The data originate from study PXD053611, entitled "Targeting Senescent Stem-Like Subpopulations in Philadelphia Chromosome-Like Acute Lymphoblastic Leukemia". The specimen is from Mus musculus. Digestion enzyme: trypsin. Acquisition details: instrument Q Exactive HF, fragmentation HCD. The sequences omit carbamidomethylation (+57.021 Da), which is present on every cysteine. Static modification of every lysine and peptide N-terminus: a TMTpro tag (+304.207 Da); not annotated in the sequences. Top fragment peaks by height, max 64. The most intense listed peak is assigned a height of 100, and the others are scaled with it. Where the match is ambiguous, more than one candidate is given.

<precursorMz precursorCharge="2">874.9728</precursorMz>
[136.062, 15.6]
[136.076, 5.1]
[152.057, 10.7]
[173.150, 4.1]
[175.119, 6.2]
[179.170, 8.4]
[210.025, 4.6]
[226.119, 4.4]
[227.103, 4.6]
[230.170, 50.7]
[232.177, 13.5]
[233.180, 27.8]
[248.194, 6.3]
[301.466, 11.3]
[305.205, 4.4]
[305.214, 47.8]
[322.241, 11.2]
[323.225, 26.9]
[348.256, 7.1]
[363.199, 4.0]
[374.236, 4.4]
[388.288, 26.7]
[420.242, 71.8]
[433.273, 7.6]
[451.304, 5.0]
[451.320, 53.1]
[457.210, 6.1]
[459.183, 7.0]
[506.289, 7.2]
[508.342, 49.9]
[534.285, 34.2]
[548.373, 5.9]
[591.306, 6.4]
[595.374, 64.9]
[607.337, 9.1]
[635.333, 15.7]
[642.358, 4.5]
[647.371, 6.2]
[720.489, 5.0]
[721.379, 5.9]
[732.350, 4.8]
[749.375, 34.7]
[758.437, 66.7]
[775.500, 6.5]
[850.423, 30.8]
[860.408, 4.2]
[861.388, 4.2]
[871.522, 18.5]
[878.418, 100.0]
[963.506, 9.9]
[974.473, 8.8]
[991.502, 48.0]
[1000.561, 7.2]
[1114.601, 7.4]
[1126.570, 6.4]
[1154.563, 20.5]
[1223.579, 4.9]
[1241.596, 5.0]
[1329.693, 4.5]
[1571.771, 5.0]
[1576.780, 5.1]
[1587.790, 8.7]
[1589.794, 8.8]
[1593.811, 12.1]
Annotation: 136.076 immonium Y; 305.214 tag ion; 420.242 b(1); 451.320 y(1); 459.183 int. NTNE; 506.289 a(2); 508.342 y(2); 534.285 b(2); 595.374 y(3); 607.337 a(3); 635.333 b(3); 721.379 a(4); 732.350 b(4)-17; 749.375 b(4); 758.437 y(4); 850.423 a(5); 860.408 b(5)-18; 861.388 b(5)-17; 871.522 y(5); 878.418 b(5); 963.506 a(6); 974.473 b(6)-17; 991.502 b(6); 1000.561 y(6); 1114.601 y(7); 1126.570 a(7); 1154.563 b(7); 1223.579 b(8)-18; 1241.596 b(8); 1329.693 y(9)
Assignment: DNTNEIYSGK
P(correct): 99%
Also possible: none in contention
Molecular formula: C63[13C]14H123N15[15N]4O26
Precursor error: +4.2 ppm
Cleavages seen: 9 of 9